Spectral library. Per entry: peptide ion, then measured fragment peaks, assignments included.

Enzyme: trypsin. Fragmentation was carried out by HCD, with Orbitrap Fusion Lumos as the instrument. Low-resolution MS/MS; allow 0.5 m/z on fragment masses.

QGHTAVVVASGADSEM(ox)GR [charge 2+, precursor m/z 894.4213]
(234.12,4%)
(239.06,8%)
(323.19,4%) (b3+)
(370.26,5%)
(402.24,3%)
(403.19,10%)
(404.27,15%)
(420.28,10%)
(473.29,4%)
(474.24,12%)
(475.31,19%)
(477.23,3%) (b5-H2O+)
(478.25,4%) (b5-NH3+)
(491.30,5%) (y4-NH3+)
(495.37,4%)
(530.27,3%)
(531.27,24%) (b12-NH3++ or b12-H2O++)
(533.28,3%)
(548.28,11%) (y11++)
(576.30,4%) (b6-H2O+)
(577.33,3%)
(585.41,4%)
(586.37,5%)
(594.30,5%) (b6+)
(595.30,3%)
(603.36,10%)
(616.33,4%)
(633.37,8%)
(643.41,7%)
(644.30,8%)
(661.35,13%)
(676.33,3%) (b7-NH3+)
(693.46,4%) (b7+)
(730.44,4%)
(731.43,3%)
(748.45,8%)
(761.36,3%)
(766.40,5%)
(771.82,3%)
(844.64,6%)
(845.53,4%)
(853.69,8%)
(858.50,3%)
(859.49,5%)
(876.51,45%)
(877.46,100%)
(878.61,3%)
(885.66,9%) (p-H2O++)
(925.43,4%) (y9+)
(932.45,6%) (b10-H2O+)
(996.48,8%) (y10+)
(1031.48,9%)
(1095.44,8%) (y11+)
(1130.64,8%)
(1131.57,4%)
(1194.50,7%) (y12+)
(1195.57,4%) (y12+ iso1)
(1230.69,3%)
(1293.63,4%) (y13+)
(1300.73,5%)
(1364.74,4%) (y14+)
(1465.81,3%) (y15+)
(1548.71,7%)
(1549.67,4%)
ID confidence: 0.99

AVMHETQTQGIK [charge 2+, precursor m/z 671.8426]
(171.08,16%) (b2+)
(175.07,10%)
(244.23,30%)
(252.11,16%)
(260.18,14%) (y2+)
(267.15,11%)
(269.16,9%)
(317.29,12%) (y3+)
(370.23,11%)
(381.18,9%)
(398.22,16%)
(411.29,14%) (a4+)
(412.25,9%)
(418.28,13%)
(419.14,10%)
(439.30,12%) (b4+)
(441.27,12%)
(469.26,16%)
(471.23,9%)
(472.19,10%)
(487.28,13%)
(502.22,9%)
(512.35,12%)
(513.57,12%)
(521.46,100%) (y9++)
(526.30,10%)
(536.28,9%)
(542.51,15%)
(543.47,13%)
(554.38,19%)
(558.14,10%)
(564.45,9%)
(568.28,23%) (b5+)
(569.58,9%)
(578.00,12%)
(582.30,10%)
(587.00,68%) (y10++)
(588.10,16%)
(605.40,9%)
(627.48,10%)
(636.38,18%) (y11++)
(642.03,12%)
(645.58,13%)
(649.97,9%)
(653.50,25%)
(654.47,40%)
(655.45,11%)
(663.10,48%) (p-H2O++)
(663.98,10%)
(674.41,13%) (y6+)
(775.46,39%) (y7+)
(776.46,20%) (y7+ iso1)
(895.42,9%)
(898.44,9%) (b8+)
(904.55,62%) (y8+)
(905.45,27%) (y8+ iso1)
(924.51,9%)
(1041.54,37%) (y9+)
(1042.57,23%) (y9+ iso1)
(1083.52,21%) (b10+)
(1084.46,13%) (b10+ iso1)
(1115.69,9%)
(1172.56,21%) (y10+)
(1173.50,9%) (y10+ iso1)
ID confidence: 0.99

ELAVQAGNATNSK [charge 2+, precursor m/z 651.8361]
(171.10,8%)
(185.09,4%)
(197.11,7%)
(215.15,42%) (a2+)
(216.13,5%)
(225.15,8%) (b2-H2O+)
(228.14,6%)
(234.20,5%) (y2+)
(243.08,39%) (b2+)
(244.05,8%)
(268.18,10%)
(296.22,22%) (b3-H2O+)
(297.18,5%)
(299.19,10%)
(314.25,59%) (b3+)
(315.20,4%)
(331.16,4%) (y3-NH3+)
(348.16,15%) (y3+)
(354.21,4%)
(367.25,16%)
(368.24,4%)
(385.29,9%) (a4+)
(395.30,10%) (b4-H2O+)
(397.25,4%)
(413.25,7%) (b4+)
(414.39,4%)
(425.26,11%)
(428.35,4%)
(432.30,4%) (y4-NH3+)
(436.84,19%) (y9-H2O++)
(442.24,5%)
(445.89,9%) (y9++)
(449.30,19%) (y4+)
(478.05,5%)
(495.48,9%) (y10++)
(509.07,6%)
(513.43,6%) (a5+)
(520.34,12%) (y5+)
(523.31,3%) (b5-H2O+)
(594.44,7%) (b6-H2O+)
(612.36,7%) (b6+)
(634.36,12%) (y6+)
(635.36,4%) (y6+ iso1)
(642.57,4%)
(674.36,5%) (y7-NH3+)
(691.40,62%) (y7+)
(692.39,21%) (y7+ iso1)
(727.32,4%)
(744.43,8%) (y8-H2O+)
(745.43,10%) (y8-NH3+)
(762.43,100%) (y8+)
(763.43,28%) (y8+ iso1)
(855.48,7%)
(856.40,5%)
(872.49,19%) (y9-H2O+)
(873.45,72%) (y9-NH3+)
(874.45,31%) (y9-NH3+ iso1)
(890.47,78%) (y9+)
(891.45,27%) (y9+ iso1)
(989.51,39%) (y10+)
(990.56,17%) (y10+ iso1)
(1043.51,6%) (y11-NH3+)
(1060.55,36%) (y11+)
(1061.57,18%) (y11+ iso1)
ID confidence: 0.99

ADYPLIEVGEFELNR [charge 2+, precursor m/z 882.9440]
(183.13,14%)
(211.10,22%)
(261.13,8%)
(313.05,16%)
(324.21,16%)
(350.16,14%) (b3+)
(384.20,13%) (y3-H2O+)
(395.10,8%)
(402.23,7%) (y3+)
(447.21,13%) (b4+)
(453.24,22%)
(454.18,18%)
(463.13,9%)
(465.11,7%)
(509.93,9%)
(512.27,15%)
(517.03,10%)
(524.27,7%)
(531.22,7%) (y4+)
(532.29,9%) (a5+)
(533.21,8%)
(539.53,10%)
(540.49,10%)
(560.35,14%) (b5+)
(561.42,6%) (b5+ iso1)
(565.28,7%)
(567.29,14%)
(608.67,9%)
(610.23,10%)
(611.45,14%)
(617.94,11%)
(638.31,16%)
(639.20,8%)
(656.69,7%)
(664.16,7%)
(672.93,10%)
(678.36,19%) (y5+)
(679.47,9%) (y5+ iso1)
(680.46,9%)
(702.79,7%)
(708.26,12%)
(708.98,11%)
(712.73,7%)
(751.46,10%)
(802.51,10%) (b7+)
(807.42,11%) (y6+)
(833.39,7%)
(843.52,10%)
(846.54,9%) (y7-H2O+)
(847.52,7%)
(864.52,80%) (y7+)
(865.47,39%) (y7+ iso1)
(963.52,55%) (y8+)
(964.54,18%) (y8+ iso1)
(1074.54,13%) (y9-H2O+)
(1075.47,9%) (y9-H2O+ iso1)
(1092.61,100%) (y9+)
(1093.62,36%) (y9+ iso1)
(1205.66,72%) (y10+)
(1206.61,33%) (y10+ iso1)
(1318.76,17%) (y11+)
(1319.79,12%) (y11+ iso1)
(1415.71,43%) (y12+)
(1416.76,20%) (y12+ iso1)
ID confidence: 0.99

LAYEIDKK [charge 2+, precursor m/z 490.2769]
(157.03,49%) (a2+)
(158.01,3%)
(185.15,34%) (b2+)
(186.18,3%)
(207.12,6%)
(226.10,3%)
(235.13,3%)
(244.17,9%)
(257.26,4%) (y2-H2O+)
(258.18,2%)
(265.14,11%)
(275.18,35%) (y2+)
(276.14,5%)
(293.10,18%)
(294.12,2%)
(319.26,2%)
(340.23,2%)
(348.22,4%) (b3+)
(357.24,5%)
(358.32,2%)
(364.22,8%)
(365.20,2%)
(372.18,4%) (y3-H2O+)
(380.53,2%)
(390.28,14%) (y3+)
(391.21,3%) (y3+ iso1)
(398.35,40%) (y6++)
(399.36,2%)
(406.22,3%)
(433.92,17%) (y7++)
(449.29,4%) (a4+)
(468.05,3%)
(472.32,2%)
(477.28,8%) (b4+)
(478.33,2%) (b4+ iso1)
(485.23,2%)
(486.34,2%)
(503.38,28%) (y4+)
(504.32,15%)
(517.29,2%)
(521.23,11%)
(522.24,3%)
(592.23,2%)
(614.38,8%) (y5-H2O+)
(615.48,2%) (y5-H2O+ iso1)
(632.41,35%) (y5+)
(633.38,13%) (y5+ iso1)
(649.35,6%)
(650.40,2%)
(667.32,4%)
(668.39,2%)
(705.40,4%) (b6+)
(777.42,6%) (y6-H2O+)
(778.44,4%)
(795.48,100%) (y6+)
(796.46,55%) (y6+ iso1)
(797.41,2%)
(848.55,2%) (y7-H2O+)
(849.53,2%) (y7-NH3+)
(851.46,2%)
(852.52,2%)
(866.45,64%) (y7+)
(867.48,36%) (y7+ iso1)
(868.46,2%)
ID confidence: 0.99